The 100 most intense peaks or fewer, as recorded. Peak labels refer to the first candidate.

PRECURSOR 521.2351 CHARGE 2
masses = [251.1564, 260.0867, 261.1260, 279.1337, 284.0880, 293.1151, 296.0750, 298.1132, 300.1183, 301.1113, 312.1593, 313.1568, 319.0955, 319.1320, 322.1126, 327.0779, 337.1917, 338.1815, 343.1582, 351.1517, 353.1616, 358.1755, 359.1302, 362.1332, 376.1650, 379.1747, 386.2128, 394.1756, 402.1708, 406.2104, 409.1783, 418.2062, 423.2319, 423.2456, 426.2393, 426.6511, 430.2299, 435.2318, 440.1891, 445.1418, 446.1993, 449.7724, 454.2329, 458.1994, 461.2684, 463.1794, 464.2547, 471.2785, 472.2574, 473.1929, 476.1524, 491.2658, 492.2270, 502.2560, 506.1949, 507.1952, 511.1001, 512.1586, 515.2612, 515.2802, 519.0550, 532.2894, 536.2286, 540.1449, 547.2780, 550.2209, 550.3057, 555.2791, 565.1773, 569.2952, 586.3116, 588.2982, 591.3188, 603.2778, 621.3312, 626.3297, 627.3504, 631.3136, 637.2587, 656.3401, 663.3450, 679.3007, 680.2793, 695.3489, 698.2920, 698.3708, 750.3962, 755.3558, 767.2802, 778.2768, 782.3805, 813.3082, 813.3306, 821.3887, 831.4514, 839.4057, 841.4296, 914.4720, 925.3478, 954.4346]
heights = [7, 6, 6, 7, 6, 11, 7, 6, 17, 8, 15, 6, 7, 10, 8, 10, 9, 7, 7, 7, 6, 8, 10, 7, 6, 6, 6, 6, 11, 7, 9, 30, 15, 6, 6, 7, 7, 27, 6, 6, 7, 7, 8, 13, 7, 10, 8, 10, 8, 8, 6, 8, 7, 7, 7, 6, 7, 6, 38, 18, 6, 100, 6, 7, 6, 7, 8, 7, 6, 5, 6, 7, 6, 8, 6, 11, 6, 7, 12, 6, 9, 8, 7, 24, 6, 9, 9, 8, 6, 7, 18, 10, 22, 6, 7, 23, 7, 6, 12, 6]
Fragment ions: 338.18 (y2), 435.23 (y3), 532.29 (y4), 695.35 (y5), 782.38 (y6), 839.41 (y7), 954.43 (y8), 260.09 (b3), 418.21 (y3-NH3), 515.26 (y4-NH3), 821.39 (y7-H2O), 358.18 (int. YPP)
Suggested sequence: SDGSYPPYR
Confidence in the match: 0.99
Formula: C46H64N12O16; Theoretical neutral mass: 1040.4563 Da; Backbone bonds with an ion: 7 of 8; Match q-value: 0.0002

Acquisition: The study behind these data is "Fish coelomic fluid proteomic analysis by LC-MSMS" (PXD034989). Peptides were generated by digestion with trypsin. The instrument was timsTOF Pro.